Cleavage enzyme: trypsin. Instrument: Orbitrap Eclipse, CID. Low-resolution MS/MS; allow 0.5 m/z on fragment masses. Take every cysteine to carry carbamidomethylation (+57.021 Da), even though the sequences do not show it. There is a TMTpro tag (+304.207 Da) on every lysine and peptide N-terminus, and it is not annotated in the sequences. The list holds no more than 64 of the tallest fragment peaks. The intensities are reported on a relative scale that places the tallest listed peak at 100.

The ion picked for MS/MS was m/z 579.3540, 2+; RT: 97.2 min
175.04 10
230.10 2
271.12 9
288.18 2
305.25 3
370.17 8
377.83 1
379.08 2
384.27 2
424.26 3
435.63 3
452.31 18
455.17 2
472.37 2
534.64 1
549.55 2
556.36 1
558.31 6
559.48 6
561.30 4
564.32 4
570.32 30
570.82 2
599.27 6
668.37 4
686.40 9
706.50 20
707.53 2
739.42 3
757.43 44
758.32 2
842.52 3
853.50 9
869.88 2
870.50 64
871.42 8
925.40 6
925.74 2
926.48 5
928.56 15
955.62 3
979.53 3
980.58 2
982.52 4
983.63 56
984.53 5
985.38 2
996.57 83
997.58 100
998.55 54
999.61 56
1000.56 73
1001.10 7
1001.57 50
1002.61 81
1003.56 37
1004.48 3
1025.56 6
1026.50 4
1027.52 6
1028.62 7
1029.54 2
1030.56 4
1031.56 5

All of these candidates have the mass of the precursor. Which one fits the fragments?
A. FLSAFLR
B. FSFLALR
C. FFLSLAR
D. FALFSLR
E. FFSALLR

(E)

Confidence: 99%
Peaks accounted for: 870.50 [b5+]; 983.63 [b6+]; 757.43 [b4+]; 570.32 [p-H2O++]; 706.50 [y6+]; 452.31 [b1+]; 175.04 [y1+]; 853.50 [b5-NH3+]; 271.12 [y2-NH3+ or y5-H2O++]; 686.40 [b3+]; 871.42 [b5+ iso1]; 599.27 [b2+]; 984.53 [b6+ iso1]; 668.37 [b3-H2O+]; 842.52 [a5+]; 955.62 [a6+]; 424.26 [a1+]; 739.42 [b4-H2O+]; 384.27 [y3-NH3+]; 758.32 [b4+ iso1]; 288.18 [y2+]; 707.53 [y6+ iso1]